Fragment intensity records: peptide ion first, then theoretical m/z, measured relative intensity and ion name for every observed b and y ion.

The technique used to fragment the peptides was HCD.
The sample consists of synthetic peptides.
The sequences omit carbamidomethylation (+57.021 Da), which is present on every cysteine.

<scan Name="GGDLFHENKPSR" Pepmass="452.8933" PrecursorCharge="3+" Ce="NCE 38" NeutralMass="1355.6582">
<mz>1014.5115 867.4431 756.3311 730.3842 627.2885 621.8149 601.3416 564.3015 507.7594 499.7382 487.2987 434.2252 365.6957 359.2037 301.1745 262.1510 230.0771 180.1055 175.1190 115.0502</mz>
<rel_int>0.05 0.22 0.03 0.69 0.02 0.06 0.43 0.07 0.35 0.07 0.14 0.93 0.02 1.00 0.04 0.12 0.28 0.11 0.32 0.29</rel_int>
<annotation>"y8" "y7" "b7" "y6" "b6" "y10(2+)" "y5" "y9(2+)" "y8(2+)" "b9(2+)" "y4" "y7(2+)" "y6(2+)" "y3" "y5(2+)" "y2" "b3" "y3(2+)" "y1" "b2"</annotation>
</scan>

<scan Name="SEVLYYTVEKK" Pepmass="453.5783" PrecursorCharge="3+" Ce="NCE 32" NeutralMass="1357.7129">
<mz>1043.5771 930.4931 767.4298 636.3477 604.3665 592.2977 571.8264 522.2922 503.3188 465.7502 429.2344 404.2504 384.2185 316.1503 302.6869 275.2078 252.1630 217.0819 147.1128 138.1075</mz>
<rel_int>0.13 0.67 0.70 0.01 0.66 0.04 0.06 0.15 0.28 0.20 0.13 0.23 0.07 0.38 0.04 0.40 0.01 1.00 0.18 0.01</rel_int>
<annotation>"y8" "y7" "y6" "y10(2+)" "y5" "b5" "y9(2+)" "y8(2+)" "y4" "y7(2+)" "b4" "y3" "y6(2+)" "b3" "y5(2+)" "y2" "y4(2+)" "b2" "y1" "y2(2+)"</annotation>
</scan>

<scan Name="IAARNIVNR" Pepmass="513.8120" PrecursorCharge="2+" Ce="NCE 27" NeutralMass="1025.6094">
<mz>852.5050 738.4621 639.3937 615.3573 526.3096 501.3144 412.2667 388.2303 320.2005 289.1619 185.1284 175.1190</mz>
<rel_int>0.84 0.54 0.23 0.35 0.10 0.11 0.13 0.24 0.08 0.13 0.26 1.00</rel_int>
<annotation>"b8" "b7" "b6" "y5" "b5" "y4" "b4" "y3" "b6(2+)" "y2" "b2" "y1"</annotation>
</scan>